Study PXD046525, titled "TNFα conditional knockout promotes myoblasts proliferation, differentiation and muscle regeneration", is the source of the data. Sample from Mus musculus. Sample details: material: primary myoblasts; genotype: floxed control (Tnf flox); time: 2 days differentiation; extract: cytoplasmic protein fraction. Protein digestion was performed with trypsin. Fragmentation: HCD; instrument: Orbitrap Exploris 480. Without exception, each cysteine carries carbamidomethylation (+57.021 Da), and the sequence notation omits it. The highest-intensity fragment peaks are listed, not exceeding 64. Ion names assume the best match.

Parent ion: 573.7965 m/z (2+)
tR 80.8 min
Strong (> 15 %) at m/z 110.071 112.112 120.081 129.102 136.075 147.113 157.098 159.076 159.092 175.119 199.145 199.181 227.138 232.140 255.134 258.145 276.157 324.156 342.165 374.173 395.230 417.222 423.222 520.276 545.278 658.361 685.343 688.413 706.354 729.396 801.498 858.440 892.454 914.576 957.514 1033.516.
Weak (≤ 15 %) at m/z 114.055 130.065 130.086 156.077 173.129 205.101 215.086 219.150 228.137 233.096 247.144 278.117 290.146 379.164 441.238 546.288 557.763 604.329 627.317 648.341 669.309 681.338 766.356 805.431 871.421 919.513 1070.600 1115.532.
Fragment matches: 112.112 a1, 120.081 immonium F, 129.102 y1-H2O, 130.086 y1-NH3, 147.113 y1, 159.092 immonium W, 227.138 a2, 255.134 b2, 258.145 y2-H2O, 276.157 y2, 324.156 b3-H2O, 342.165 b3, 374.173 internal PFE, 423.222 y3, 441.238 b4, 520.276 y4, 627.317 b5, 706.354 y5, 805.431 y6, 871.421 b7, 892.454 y7
Peptide: (+26.02)-IDSVWPFEK
Estimated confidence: fairly confident
Modifications: an acetaldehyde adduct on the N-terminus
Theoretical neutral mass: 1145.5757 Da
Share of listed intensity explained: 49%
Precursor neutral mass: 1145.578 Da
Order not shown by the fragments: I1-D2